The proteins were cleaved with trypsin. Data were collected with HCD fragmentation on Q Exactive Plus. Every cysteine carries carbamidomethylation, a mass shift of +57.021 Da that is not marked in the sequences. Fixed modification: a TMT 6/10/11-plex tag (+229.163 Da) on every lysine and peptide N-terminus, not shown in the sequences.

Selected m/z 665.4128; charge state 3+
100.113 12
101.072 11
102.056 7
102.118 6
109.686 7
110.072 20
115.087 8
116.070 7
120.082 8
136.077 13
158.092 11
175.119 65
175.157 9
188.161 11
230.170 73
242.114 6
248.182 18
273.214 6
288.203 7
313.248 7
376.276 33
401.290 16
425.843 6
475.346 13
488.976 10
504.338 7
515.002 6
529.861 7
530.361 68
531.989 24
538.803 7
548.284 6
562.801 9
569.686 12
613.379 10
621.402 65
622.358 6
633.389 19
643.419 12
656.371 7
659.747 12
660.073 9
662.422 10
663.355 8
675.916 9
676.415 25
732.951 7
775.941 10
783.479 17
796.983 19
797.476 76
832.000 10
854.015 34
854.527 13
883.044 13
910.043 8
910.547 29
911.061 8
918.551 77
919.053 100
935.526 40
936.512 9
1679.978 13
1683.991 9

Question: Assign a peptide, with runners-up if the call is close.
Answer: {"KKDYEIELLR": "high, 99%"}

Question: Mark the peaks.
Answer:
| m/z | ion |
|---|---|
| 797.48 | b(7)++ |
| 230.17 | cleaved tag |
| 530.36 | b(3)++ |
| 175.12 | y(1)+ |
| 935.53 | y(7)+ |
| 854.02 | b(8)++ |
| 910.55 | b(9)++ |
| 676.42 | b(5)++ |
| 401.29 | y(3)+ |
| 136.08 | imm Y |
| 643.42 | y(5)+ |
| 659.75 | p-NH3+++ |
| 158.09 | y(1)-NH3+ |
| 288.20 | y(2)+ |
| 732.95 | b(6)++ |
| 102.06 | imm E |

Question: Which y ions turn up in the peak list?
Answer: y1, y2, y3, y5 and y7.

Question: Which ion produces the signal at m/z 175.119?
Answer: m/z 175.119: y(1)+, the last residue (R), charge 1+.

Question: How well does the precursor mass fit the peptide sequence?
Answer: Expected m/z 665.4133; deviation -0.7 ppm.

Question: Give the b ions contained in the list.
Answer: b3, b5, b6, b7, b8 and b9.